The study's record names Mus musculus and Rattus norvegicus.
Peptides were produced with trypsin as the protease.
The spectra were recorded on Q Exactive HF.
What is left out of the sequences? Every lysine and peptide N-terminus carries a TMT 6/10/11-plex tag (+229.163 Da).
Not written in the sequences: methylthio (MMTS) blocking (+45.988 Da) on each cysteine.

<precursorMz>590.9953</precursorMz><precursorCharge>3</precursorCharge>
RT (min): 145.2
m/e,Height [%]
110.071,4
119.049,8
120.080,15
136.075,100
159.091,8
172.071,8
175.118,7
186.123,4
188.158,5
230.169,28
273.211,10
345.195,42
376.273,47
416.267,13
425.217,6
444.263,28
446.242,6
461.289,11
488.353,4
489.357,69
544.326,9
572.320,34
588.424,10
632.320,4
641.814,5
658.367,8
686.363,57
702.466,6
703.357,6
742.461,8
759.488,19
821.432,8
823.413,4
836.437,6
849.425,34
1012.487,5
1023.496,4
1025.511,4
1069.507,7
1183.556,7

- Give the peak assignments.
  {"376.273": "y1", "489.357": "y2", "588.424": "y3", "702.466": "y4", "759.488": "y5", "345.195": "b1", "444.263": "b2", "572.320": "b3", "686.363": "b4", "849.425": "b5", "1012.487": "b6", "1069.507": "b7", "1183.556": "b8", "742.461": "y5-NH3", "416.267": "a2", "544.326": "a3", "658.367": "a4", "821.432": "a5", "172.071": "GN internal", "136.075": "Imm-Y", "230.169": "cleaved tag"}

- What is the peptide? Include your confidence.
  #1 DVQNYYGNVLK (high)

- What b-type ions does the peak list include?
  b1, b2, b3, b4, b5, b6, b7 and b8.

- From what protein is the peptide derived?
  Arsenite methyltransferase (As3mt, Q91WU5, Mus musculus), residues 13 to 23; number of other genes with the same peptide: 1.